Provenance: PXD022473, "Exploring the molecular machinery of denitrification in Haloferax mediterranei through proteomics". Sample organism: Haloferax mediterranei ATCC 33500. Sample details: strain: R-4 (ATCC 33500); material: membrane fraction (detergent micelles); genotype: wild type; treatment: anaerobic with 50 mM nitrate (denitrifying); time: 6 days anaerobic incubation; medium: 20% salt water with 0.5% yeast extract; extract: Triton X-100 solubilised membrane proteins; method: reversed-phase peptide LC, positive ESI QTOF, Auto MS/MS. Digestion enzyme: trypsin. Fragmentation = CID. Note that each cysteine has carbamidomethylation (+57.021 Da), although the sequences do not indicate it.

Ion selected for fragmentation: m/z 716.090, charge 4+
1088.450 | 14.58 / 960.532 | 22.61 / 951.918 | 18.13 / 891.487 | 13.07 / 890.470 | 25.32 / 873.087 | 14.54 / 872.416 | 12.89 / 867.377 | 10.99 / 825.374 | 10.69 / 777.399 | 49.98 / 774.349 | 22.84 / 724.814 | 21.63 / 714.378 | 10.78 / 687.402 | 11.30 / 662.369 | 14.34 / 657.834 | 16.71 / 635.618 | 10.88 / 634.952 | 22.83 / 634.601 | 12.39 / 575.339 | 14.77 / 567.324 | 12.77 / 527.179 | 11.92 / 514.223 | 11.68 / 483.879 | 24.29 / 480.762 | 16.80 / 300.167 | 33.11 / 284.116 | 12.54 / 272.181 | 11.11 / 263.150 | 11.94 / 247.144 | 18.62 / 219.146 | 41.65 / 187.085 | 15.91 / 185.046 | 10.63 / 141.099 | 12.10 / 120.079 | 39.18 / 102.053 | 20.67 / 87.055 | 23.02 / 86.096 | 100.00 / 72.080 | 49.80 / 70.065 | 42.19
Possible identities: {"FVDFRPVVPADAVISCTACLEHDSR": "low, 60%"}
Neutral mass: 2860.331 Da
Fragment assignments: 70.065 = Imm-P, 72.080 = Imm-V, 86.096 = Imm-L/I, 120.079 = Imm-F, 219.146 = a2, 247.144 = b2, 480.762 = b8++, 657.834 = b12++, 724.814 = y12++, 774.349 = y13++, 867.377 = y15++, 872.416 = y23+++, 960.532 = b8